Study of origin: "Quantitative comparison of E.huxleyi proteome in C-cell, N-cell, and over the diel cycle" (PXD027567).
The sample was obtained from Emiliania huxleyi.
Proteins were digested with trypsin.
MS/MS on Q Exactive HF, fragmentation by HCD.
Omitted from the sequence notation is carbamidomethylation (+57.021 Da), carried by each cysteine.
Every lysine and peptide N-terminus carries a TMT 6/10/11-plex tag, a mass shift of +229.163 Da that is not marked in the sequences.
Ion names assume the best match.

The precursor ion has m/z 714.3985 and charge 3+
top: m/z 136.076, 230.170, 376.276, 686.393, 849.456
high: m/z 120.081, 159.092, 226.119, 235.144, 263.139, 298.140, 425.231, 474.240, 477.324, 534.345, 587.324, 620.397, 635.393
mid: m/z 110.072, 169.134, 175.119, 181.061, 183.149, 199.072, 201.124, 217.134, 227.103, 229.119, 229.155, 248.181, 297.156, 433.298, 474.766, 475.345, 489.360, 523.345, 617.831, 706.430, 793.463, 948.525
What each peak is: 136.076 imm Y | 201.124 internal IS | 229.119 internal VE | 230.170 tag ion | 235.144 internal VY-CO | 263.139 internal VY | 376.276 y1 | 474.240 b2 | 477.324 y2 | 534.345 y3 | 587.324 b3 | 635.393 y4 | 686.393 b4 | 706.430 y5 | 793.463 y6 | 849.456 b5 | 948.525 b6
Peptide: DELVYVESAISATGTK
Certainty: 99%
Modified residues: only the fixed ones
Molecular formula: C89[13C]8H159N19[15N]2O32
Monoisotopic mass: 2140.1669 Da
Precursor mass error: +3.2 ppm
Cleavages seen: 11 of 15
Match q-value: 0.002
Source protein: Phosphoribulokinase, chloroplastic (EMIHUDRAFT_432636, R1E1E6)
Protein's organism: Emiliania huxleyi
Observed mass: 2140.174 Da
Peptide ends: one end was not made by the enzyme
Residues whose order the peaks leave open: D1-E2, E7-I10